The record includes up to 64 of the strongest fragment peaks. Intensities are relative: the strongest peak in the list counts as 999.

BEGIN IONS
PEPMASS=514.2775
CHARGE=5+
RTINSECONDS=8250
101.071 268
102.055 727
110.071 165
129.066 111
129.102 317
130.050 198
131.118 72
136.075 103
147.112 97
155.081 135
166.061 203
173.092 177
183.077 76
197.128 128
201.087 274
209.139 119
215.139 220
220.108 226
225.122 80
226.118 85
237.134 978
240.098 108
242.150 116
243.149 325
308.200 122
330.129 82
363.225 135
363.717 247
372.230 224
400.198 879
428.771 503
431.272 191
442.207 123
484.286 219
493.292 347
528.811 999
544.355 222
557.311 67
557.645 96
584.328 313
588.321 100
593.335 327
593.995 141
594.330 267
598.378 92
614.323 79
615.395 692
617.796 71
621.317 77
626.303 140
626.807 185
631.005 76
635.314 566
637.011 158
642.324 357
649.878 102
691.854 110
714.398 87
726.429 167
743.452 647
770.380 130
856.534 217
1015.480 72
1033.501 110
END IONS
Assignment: VHYLEQQNKEIEAEIQALRQK (prob. 0.99)
Molecular formula: C112H183N33O36 | Precursor mass error: +0.3 ppm | Share of listed intensity explained: 77% | Cleavages seen: 16 of 20 | Measured neutral mass: 2566.351 Da | Order not shown by the fragments: V1-H2, L4-E5, N8-K9, R19-Q20
Interpreted peaks:
101.071 Imm-Q
102.055 Imm-E
110.071 Imm-H
129.102 y1-H2O
136.075 Imm-Y
147.112 y1
173.092 int(EA-CO)
183.077 int(EA-H2O)
201.087 int(EA)
209.139 a2
237.134 b2
242.150 int(IQ)
308.200 y5²⁺
330.129 int(EAE)
363.717 y6-NH3²⁺
372.230 y6²⁺
400.198 b3
428.771 y7²⁺
431.272 y3
484.286 y8-H2O²⁺
493.292 y8²⁺
528.811 y9²⁺
544.355 y4
557.311 y14³⁺
557.645 y14³⁺ 13C
584.328 y10-H2O²⁺
593.335 y10²⁺
615.395 y5
626.303 b10-H2O²⁺
626.807 b10-NH3²⁺
635.314 b10²⁺
642.324 b5
649.878 y11²⁺
691.854 b11²⁺
714.398 y12²⁺
726.429 y6-NH3
743.452 y6
770.380 b6
856.534 y7

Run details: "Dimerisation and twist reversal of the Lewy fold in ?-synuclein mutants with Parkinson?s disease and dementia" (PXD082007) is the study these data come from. The sample is from Homo sapiens. Sample details: material: brain; extract: sarkosyl-insoluble fraction; clinical group: Parkinson's disease; method: label-free LC-MS/MS, Q Exactive Plus. The digesting enzyme was trypsin. The data were collected using HCD fragmentation.